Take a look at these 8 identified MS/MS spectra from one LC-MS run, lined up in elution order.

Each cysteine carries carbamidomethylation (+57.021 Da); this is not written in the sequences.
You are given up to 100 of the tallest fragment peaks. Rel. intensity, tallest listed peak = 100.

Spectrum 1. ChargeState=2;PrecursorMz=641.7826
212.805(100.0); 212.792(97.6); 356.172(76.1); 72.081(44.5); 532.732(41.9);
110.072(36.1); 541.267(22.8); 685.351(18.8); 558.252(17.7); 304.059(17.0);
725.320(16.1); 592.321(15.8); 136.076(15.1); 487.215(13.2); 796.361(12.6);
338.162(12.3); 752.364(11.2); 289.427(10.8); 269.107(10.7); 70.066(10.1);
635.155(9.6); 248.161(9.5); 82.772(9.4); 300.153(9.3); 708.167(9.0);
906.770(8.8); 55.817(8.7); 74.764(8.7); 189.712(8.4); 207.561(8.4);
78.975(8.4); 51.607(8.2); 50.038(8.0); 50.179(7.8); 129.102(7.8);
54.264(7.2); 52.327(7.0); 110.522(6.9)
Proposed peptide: AFHMAGESYGGR
Match confidence: highly likely
Residues whose order the peaks leave open: A1-F2, G6-R12
Interpreted peaks: imm H (110.072) | imm Y (136.076) | b3-H2O (338.162) | b3 (356.172) | b4 (487.215) | y10²⁺ (532.732) | b5 (558.252) | y7 (725.320) | y8 (796.361)

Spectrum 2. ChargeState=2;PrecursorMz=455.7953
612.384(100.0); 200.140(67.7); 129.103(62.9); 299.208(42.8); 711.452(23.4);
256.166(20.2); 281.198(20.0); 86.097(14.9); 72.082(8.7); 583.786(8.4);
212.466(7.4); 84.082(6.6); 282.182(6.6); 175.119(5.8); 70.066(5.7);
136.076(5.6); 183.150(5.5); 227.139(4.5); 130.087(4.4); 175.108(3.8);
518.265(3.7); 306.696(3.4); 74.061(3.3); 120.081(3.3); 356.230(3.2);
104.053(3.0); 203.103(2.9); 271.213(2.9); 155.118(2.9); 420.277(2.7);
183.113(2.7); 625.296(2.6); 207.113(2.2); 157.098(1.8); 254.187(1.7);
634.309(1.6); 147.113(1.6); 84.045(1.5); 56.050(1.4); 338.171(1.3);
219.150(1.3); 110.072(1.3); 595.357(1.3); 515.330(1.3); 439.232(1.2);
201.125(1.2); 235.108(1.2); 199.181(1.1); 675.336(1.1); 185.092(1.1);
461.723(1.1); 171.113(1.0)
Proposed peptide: AKVPNLLR
Match confidence: almost certain
Residues whose order the peaks leave open: N5-L7
Interpreted peaks: imm P (70.066) | imm V (72.082) | imm K-NH3 (84.082) | imm L/I (86.097) | y1 (175.119) | b2-NH3 (183.113) | b2 (200.140) | a3 (271.213) | b3-H2O (281.198) | b3-NH3 (282.182) | b3 (299.208) | y5²⁺ (306.696) | y6²⁺ (356.230) | y7²⁺ (420.277) | y4 (515.330) | y5-NH3 (595.357) | y5 (612.384) | y6 (711.452)

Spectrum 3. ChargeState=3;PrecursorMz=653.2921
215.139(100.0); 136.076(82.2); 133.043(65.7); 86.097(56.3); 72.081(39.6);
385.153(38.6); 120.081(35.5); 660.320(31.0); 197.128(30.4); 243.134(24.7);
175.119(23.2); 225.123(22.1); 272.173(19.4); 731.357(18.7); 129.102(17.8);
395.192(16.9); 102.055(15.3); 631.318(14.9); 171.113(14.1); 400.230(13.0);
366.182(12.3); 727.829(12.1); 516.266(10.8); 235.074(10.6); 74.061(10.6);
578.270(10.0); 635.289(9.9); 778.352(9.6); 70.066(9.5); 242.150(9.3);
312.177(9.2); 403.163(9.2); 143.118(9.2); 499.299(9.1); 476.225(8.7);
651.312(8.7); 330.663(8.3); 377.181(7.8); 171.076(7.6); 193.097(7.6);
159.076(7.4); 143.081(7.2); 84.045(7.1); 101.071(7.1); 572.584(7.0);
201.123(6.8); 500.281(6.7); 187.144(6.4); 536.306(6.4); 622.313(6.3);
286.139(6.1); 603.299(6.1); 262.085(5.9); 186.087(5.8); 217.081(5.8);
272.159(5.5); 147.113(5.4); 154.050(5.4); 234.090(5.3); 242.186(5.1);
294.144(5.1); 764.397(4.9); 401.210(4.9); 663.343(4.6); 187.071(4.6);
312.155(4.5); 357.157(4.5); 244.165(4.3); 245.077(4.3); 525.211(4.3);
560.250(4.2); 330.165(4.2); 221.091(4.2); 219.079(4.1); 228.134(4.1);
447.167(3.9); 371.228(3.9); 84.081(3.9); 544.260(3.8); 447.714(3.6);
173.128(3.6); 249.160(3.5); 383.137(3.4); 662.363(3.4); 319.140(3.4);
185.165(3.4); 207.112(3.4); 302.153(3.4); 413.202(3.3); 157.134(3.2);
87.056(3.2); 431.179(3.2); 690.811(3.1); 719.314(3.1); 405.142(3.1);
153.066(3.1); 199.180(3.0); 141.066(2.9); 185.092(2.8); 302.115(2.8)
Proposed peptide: ELCTGQNGFGYAGSGFHR
Match confidence: almost certain
Residues whose order the peaks leave open: E1-L2, G5-Q6, G8-F9, G15-F16
Interpreted peaks: imm T (74.061) | imm E-H2O (84.045) | imm L/I (86.097) | imm N (87.056) | imm Q (101.071) | a1 (102.055) | imm F (120.081) | imm C(cam) (133.043) | imm Y (136.076) | internal-TG-H2O (141.066) | internal-TG (159.076) | y1 (175.119) | internal-GQ (186.087) | internal-GY-CO (193.097) | a2 (215.139) | internal-GY (221.091) | b2-H2O (225.123) | internal-CT-CO (234.090) | b2 (243.134) | internal-CT (262.085) | y5²⁺ (302.153) | y2 (312.177) | internal-NGF (319.140) | y6²⁺ (330.663) | y7²⁺ (366.182) | b3-H2O (385.153) | b3 (403.163) | internal-CTGQ (447.167) | y8²⁺ (447.714) | y9²⁺ (476.225) | y4 (516.266) | y16³⁺ (572.584) | y11²⁺ (578.270) | y5 (603.299) | y12²⁺ (635.289) | y6 (660.320) | y13-NH3²⁺ (690.811) | y14-NH3²⁺ (719.314) | y14²⁺ (727.829) | y7 (731.357) | y15²⁺ (778.352)

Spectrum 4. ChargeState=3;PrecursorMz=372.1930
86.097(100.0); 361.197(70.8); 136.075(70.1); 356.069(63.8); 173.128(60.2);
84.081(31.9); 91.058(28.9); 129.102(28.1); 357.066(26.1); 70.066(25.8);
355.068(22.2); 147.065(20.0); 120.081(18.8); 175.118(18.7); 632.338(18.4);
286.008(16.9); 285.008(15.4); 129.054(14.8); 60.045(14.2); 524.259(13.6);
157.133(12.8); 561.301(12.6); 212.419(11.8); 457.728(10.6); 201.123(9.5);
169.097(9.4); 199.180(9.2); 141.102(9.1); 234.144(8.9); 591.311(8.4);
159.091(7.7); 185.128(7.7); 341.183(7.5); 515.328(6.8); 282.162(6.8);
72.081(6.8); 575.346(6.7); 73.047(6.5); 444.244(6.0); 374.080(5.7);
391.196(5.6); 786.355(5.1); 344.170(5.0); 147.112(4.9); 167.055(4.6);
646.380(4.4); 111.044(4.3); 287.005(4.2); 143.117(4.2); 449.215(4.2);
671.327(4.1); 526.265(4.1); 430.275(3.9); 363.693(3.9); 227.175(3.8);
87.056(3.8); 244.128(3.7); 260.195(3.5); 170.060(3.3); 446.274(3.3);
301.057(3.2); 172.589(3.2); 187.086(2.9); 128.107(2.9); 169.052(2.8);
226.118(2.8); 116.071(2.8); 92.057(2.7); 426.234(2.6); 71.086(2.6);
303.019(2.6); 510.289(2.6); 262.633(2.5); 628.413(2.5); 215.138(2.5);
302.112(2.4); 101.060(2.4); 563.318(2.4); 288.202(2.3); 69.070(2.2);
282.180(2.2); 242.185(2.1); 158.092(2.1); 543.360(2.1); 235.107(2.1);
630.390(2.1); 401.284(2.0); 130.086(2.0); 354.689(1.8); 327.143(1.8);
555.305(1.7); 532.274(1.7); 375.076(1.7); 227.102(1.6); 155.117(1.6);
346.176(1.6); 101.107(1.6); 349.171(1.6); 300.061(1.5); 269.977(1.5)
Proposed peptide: SIKDFYWR
Match confidence: almost certain
Residues whose order the peaks leave open: S1-I2
Interpreted peaks: a1 (60.045) | imm K-NH3 (84.081) | imm L/I (86.097) | imm K (101.107) | imm F (120.081) | imm Y (136.075) | y1-NH3 (158.092) | imm W (159.091) | y2-NH3²⁺ (172.589) | a2 (173.128) | y1 (175.118) | b2 (201.123) | internal-IK (242.185) | internal-KD (244.128) | y3²⁺ (262.633) | y2-NH3 (344.170) | y2 (361.197) | internal-KDF (391.196) | b4-H2O (426.234) | b4 (444.244) | y6-NH3²⁺ (449.215) | y6²⁺ (457.728) | y3 (524.259) | a5 (563.318) | b5 (591.311) | y4 (671.327) | y5 (786.355)

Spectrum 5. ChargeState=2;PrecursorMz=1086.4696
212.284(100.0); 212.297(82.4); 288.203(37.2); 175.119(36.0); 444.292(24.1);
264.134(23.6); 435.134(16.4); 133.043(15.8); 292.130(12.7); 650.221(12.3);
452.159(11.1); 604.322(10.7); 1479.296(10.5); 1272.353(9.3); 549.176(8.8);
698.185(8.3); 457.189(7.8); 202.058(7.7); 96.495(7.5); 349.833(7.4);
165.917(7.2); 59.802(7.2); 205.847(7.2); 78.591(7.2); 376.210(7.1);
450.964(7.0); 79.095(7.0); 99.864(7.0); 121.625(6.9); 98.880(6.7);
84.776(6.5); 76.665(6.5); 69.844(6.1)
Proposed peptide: QYCNTDLEDNSDLCGVLR
Match confidence: highly likely
Residues whose order the peaks leave open: Q1-Y2, N4-L13, G15-V16
Interpreted peaks: imm C(cam) (133.043) | y1 (175.119) | a2 (264.134) | y2 (288.203) | b2 (292.130) | b3-NH3 (435.134) | y4 (444.292) | b3 (452.159) | b4-NH3 (549.176) | y5 (604.322) | b5-NH3 (650.221)

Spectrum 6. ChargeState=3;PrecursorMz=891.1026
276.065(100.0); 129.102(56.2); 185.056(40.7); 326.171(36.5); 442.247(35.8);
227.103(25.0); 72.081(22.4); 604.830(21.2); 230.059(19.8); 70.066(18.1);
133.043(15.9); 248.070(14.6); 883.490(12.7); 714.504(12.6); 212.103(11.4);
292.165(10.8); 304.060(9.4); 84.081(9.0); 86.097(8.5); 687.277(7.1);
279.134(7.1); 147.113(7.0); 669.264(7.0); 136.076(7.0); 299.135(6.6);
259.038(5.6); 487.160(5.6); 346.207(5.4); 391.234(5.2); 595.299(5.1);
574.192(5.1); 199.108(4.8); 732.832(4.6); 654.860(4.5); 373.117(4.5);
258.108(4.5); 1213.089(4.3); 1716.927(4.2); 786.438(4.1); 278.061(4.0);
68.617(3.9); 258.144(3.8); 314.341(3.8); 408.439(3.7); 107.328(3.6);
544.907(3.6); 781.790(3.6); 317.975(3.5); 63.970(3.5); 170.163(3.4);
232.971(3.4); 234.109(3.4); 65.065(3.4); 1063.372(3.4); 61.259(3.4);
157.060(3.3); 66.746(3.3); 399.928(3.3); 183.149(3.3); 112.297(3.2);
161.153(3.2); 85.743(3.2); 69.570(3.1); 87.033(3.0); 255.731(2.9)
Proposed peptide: CDPNSIQEEYKVPEVPPLTEAQK
Match confidence: highly likely
Residues whose order the peaks leave open: C1-D2, Q7-V12, P13-V15, P17-E20, A21-Q22
Interpreted peaks: imm P (70.066) | imm V (72.081) | imm K-NH3 (84.081) | imm L/I (86.097) | y1-H2O (129.102) | a1 (133.043) | imm Y (136.076) | y1 (147.113) | internal-PE-CO (199.108) | internal-PN (212.103) | internal-PE (227.103) | a2 (248.070) | internal-QE (258.108) | y2-NH3 (258.144) | b2 (276.065) | internal-YK (292.165) | internal-PNS (299.135) | internal-VPE (326.171) | y3 (346.207) | b3 (373.117) | internal-YKV (391.234) | y8²⁺ (442.247) | b4 (487.160) | b5 (574.192) | y11²⁺ (604.830) | b6-H2O (669.264) | b6 (687.277) | y7 (786.438) | y8 (883.490)

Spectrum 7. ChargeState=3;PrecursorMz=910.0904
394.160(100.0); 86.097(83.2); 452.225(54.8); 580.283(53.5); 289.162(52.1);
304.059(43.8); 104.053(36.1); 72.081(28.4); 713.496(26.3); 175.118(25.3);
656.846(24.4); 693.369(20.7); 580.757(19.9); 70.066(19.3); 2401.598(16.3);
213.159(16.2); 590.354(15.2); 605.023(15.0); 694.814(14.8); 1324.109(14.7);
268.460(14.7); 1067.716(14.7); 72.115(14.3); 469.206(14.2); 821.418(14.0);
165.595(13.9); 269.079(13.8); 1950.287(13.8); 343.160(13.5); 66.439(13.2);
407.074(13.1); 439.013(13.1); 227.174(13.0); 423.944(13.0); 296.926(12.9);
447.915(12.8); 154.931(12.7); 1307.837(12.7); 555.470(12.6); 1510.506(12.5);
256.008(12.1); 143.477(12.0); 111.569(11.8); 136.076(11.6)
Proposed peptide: RTAMENASNNALDMMGSLQLQYNR
Match confidence: highly likely
Residues whose order the peaks leave open: R1-A11, L12-D13, M14-L18
Interpreted peaks: imm L/I (86.097) | imm M (104.053) | imm Y (136.076) | y1 (175.118) | y2 (289.162) | b6-H2O²⁺ (343.160) | y3 (452.225) | y4 (580.283) | b11²⁺ (580.757) | y5 (693.369) | b13²⁺ (694.814) | y6 (821.418)

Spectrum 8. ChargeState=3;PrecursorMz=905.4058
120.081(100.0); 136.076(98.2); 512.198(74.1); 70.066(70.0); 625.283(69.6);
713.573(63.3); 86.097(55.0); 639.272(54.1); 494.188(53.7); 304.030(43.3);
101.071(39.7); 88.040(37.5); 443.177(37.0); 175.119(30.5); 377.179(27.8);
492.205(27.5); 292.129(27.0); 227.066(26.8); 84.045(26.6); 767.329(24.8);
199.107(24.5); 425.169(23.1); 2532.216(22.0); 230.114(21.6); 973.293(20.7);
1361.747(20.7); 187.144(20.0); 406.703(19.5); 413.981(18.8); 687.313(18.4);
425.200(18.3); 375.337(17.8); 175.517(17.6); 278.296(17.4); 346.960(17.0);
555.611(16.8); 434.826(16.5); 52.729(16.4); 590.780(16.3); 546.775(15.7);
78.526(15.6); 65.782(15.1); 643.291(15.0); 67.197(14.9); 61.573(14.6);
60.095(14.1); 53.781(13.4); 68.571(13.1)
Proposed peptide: (+42.01)-SDPTSIAQQFTQFYYQQFDSDR
Match confidence: highly likely
Residues whose order the peaks leave open: S1-T4, S5-I6, A7-Q16, S20-D21
Interpreted peaks: imm P (70.066) | imm Q-NH3 (84.045) | imm L/I (86.097) | imm D (88.040) | imm Q (101.071) | imm F (120.081) | imm Y (136.076) | y1 (175.119) | internal-PT (199.107) | b2-H2O (227.066) | internal-TQ (230.114) | internal-YQ (292.129) | y3 (377.179) | b4-H2O (425.169) | b4 (443.177) | y4 (492.205) | b5-H2O (512.198) | b6-H2O (625.283) | y5 (639.272) | b6 (643.291) | y6 (767.329)

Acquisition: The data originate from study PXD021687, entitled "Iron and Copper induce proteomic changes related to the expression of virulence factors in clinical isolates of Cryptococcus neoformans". Biological source: Cryptococcus neoformans VNI. The study asks how combined iron and copper exposure changes the cytoplasmic proteome of two clinical isolates of Cryptococcus neoformans var. grubii VNI with high and low pathogenicity. Each isolate was grown in minimal medium with or without 50 µM iron plus 500 µM copper, in four biological replicates, and the conditions were compared by label-free quantitative proteomics. Sample conditions: strain: clinical isolate 2807 (VNI); material: cytoplasmic protein extract of yeast cells; medium: minimal medium. Peptides were produced with trypsin as the protease. These spectra were measured on Q Exactive HF.